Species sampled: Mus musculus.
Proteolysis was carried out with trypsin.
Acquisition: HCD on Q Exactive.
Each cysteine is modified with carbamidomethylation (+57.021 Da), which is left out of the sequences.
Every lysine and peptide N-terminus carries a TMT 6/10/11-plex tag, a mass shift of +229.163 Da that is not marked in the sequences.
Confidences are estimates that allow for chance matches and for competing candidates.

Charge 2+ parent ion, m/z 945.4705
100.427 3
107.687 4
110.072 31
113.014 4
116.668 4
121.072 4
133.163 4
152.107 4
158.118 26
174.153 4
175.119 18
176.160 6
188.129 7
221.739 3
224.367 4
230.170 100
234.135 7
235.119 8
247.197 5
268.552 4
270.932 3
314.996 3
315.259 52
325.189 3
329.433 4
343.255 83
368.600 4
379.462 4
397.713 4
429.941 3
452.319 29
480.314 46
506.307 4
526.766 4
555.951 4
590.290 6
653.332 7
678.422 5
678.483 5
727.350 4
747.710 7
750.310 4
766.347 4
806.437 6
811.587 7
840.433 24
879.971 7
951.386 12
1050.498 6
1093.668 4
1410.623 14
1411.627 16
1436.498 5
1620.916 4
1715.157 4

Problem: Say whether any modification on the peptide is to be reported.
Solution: No, there is none to report.

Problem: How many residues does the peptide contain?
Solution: The peptide is 14 residues long.

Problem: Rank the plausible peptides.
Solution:
1. LHPNDEDIHTANER 0.99

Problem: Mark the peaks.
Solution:
110.072 → imm H
175.119 → y1
230.170 → cleaved tag
235.119 → int HP
315.259 → a1
343.255 → b1
452.319 → a2
480.314 → b2
590.290 → y5
727.350 → y6
806.437 → b5
840.433 → y7
1050.498 → b7
1410.623 → y12
1411.627 → y12 iso1

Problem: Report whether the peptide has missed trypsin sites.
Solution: Missed cleavages: none.

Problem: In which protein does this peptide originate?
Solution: Argininosuccinate lyase (Asl, Q91YI0), residues 81 to 94.

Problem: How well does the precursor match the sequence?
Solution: We calculate m/z 945.4688, so the error is +1.8 ppm.

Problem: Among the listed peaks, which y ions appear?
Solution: y1, y5, y6, y7 and y12.